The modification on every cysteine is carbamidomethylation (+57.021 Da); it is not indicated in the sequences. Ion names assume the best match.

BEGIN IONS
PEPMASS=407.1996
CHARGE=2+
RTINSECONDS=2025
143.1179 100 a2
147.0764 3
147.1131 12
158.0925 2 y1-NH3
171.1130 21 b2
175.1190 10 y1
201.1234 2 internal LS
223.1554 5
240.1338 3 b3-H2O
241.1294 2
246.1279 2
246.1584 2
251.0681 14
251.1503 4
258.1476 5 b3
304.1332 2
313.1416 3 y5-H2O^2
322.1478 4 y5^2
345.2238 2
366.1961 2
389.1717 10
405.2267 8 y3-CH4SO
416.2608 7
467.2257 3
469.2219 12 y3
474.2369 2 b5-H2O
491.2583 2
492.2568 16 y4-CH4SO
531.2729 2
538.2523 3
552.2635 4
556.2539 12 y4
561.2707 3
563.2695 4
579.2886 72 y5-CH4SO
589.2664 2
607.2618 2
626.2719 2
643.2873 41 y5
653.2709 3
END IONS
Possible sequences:
1) GLSSFM(+15.99)R (prob. 90%)
Monoisotopic mass: 812.3851 Da
Share of listed intensity explained: 76%
Bond coverage: 4 of 6
Species: Mus musculus
Measured neutral mass: 812.385 Da
Residues whose order the peaks leave open: G1-L2, F5-M6

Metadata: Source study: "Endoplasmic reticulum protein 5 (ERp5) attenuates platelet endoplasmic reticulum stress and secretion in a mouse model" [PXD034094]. Species: Mus musculus. Recorded for this sample: genotype: wild type; material: platelet releasate; treatment: thrombin 0.5 U/ml; time: 5 min; sex: male. The protease used was trypsin. Mass spectrometer Q Exactive HF, fragmentation HCD.